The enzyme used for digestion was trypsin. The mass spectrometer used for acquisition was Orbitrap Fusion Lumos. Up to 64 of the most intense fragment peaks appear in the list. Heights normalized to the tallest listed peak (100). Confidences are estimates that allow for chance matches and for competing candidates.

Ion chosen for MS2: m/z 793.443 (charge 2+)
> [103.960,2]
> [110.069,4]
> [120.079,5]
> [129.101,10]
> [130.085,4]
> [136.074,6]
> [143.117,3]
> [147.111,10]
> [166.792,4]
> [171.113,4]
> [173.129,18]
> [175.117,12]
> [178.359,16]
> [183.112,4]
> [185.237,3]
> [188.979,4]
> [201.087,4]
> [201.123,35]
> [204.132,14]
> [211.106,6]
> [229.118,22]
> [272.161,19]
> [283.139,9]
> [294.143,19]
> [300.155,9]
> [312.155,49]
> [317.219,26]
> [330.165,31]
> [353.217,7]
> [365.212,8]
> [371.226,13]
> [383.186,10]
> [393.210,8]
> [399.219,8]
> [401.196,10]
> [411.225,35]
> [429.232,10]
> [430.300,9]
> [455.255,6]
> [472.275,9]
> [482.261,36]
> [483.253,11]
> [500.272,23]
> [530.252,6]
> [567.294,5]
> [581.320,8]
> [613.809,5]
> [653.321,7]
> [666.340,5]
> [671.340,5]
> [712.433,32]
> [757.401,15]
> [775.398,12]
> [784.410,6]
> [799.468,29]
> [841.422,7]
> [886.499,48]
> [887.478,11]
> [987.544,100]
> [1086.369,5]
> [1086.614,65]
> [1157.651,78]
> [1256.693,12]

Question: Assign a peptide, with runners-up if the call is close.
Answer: EVTVAVTSSPNAILGK (confident)

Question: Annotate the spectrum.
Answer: 987.54 [y10]; 1157.65 [y12]; 1086.61 [y11]; 312.16 [b3-H2O]; 886.50 [y9]; 482.26 [b5-H2O]; 201.12 [a2]; 411.23 [b4-H2O]; 712.43 [y7]; 330.17 [b3]; 799.47 [y8]; 317.22 [y3]; 500.27 [b5]; 229.12 [b2]; 272.16 [internal TVA]; 204.13 [y2]; 371.23 [internal VTVA]; 147.11 [y1]; 429.23 [b4]; 129.10 [y1-H2O]; 283.14 [internal PNA]; 430.30 [y4]; 472.28 [a5]; 581.32 [b6-H2O]; 211.11 [b2-H2O]; 171.11 [internal VA]; 130.09 [y1-NH3]; 143.12 [internal VA-CO]

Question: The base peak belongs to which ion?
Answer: The ion y10 gives the peak at m/z 987.544; it corresponds to the last 10 residues (TSSPNAILGK), charge 1+.

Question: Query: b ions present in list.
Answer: b2, b3, b4 and b5.

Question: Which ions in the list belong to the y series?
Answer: y1, y2, y3, y4, y7, y8, y9, y10, y11 and y12.